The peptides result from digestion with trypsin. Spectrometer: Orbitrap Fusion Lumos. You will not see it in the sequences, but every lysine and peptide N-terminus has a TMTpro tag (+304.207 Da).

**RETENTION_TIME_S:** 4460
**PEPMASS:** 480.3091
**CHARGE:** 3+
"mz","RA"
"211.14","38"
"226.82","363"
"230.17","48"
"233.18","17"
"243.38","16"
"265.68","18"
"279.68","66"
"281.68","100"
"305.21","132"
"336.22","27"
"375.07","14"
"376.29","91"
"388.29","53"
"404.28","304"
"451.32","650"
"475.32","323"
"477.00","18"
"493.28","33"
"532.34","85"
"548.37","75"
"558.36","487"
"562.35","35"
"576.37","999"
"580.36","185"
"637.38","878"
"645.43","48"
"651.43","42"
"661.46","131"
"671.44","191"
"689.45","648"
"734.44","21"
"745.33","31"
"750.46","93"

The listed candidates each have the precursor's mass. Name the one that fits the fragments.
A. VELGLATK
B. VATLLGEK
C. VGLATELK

Which one? B, VATLLGEK. Matching b and y ions: 2 for A, 8 for B and 3 for C.

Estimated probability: 99%
Peak labels: 281.68 (y2-H2O++); 305.21 (tag ion); 376.29 (a1); 404.28 (b1); 451.32 (y1); 475.32 (b2); 548.37 (a3); 558.36 (b3-H2O); 562.35 (y2-H2O); 576.37 (b3); 580.36 (y2); 637.38 (y3); 661.46 (a4); 671.44 (b4-H2O); 689.45 (b4); 750.46 (y4)